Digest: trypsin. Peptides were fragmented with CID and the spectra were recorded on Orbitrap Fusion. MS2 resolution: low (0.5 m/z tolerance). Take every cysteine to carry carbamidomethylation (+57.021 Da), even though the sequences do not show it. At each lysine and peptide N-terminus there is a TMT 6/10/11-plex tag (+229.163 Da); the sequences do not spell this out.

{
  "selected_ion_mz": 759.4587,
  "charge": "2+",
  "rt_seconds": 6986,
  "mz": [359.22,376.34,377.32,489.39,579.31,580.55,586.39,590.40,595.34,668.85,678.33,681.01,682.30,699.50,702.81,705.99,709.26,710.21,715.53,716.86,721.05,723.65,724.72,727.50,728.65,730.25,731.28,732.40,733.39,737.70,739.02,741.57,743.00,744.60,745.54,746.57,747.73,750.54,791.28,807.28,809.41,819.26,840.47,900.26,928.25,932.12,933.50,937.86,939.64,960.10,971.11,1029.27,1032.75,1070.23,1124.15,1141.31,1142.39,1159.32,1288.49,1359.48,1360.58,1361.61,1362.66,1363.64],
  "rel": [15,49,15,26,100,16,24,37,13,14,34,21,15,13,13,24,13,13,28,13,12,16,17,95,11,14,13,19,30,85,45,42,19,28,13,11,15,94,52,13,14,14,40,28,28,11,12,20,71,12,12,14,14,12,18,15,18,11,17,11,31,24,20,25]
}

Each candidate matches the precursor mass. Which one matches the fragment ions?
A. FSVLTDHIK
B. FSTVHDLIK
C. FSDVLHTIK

Pick C, FSDVLHTIK.

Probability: 99%
Peaks accounted for: 376.34 -> y1 +K; 489.39 -> y2 +I; 590.40 -> y3 +T; 727.50 -> y4 +H; 840.47 -> y5 +L; 939.64 -> y6 +V; 579.31 -> b3 +FSD; 678.33 -> b4 +V; 359.22 -> y1-NH3; 750.54 -> parent-H2O^2+; 728.65 -> y4 iso1